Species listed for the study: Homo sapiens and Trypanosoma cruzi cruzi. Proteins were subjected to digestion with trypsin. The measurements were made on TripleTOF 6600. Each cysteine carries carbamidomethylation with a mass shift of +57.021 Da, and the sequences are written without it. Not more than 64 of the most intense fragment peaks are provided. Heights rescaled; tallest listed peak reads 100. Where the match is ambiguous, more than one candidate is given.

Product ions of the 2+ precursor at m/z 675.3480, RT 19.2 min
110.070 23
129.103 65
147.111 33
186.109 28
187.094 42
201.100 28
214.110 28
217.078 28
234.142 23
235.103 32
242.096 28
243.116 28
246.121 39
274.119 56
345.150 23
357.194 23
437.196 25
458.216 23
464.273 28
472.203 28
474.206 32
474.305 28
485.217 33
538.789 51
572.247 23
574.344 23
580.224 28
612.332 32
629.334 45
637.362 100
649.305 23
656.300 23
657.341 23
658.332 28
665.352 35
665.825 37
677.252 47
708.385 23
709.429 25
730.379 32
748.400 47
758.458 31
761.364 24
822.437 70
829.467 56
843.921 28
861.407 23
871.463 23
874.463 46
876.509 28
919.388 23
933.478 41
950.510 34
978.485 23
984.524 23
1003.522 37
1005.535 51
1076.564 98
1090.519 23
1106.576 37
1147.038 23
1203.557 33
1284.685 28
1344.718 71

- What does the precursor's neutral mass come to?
  1348.681 Da. Working: subtract the proton mass 1.00728 from the m/z, then multiply by 2.

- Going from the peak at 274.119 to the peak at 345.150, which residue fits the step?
  A difference of 71.031 is observed; it matches alanine (A), residue mass 71.037.

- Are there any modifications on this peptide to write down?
  Nope.

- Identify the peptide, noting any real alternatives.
  SWAEKQCSILK
Assignment confidence: confident

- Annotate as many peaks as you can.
  y1 147.111
y6 748.400
y7 876.509
y8 1005.535
y9 1076.564
y9++ 538.789
b2 274.119
b3 345.150
b4 474.206
b9 1090.519
y1-H2O 129.103
y6-H2O 730.379
a2 246.121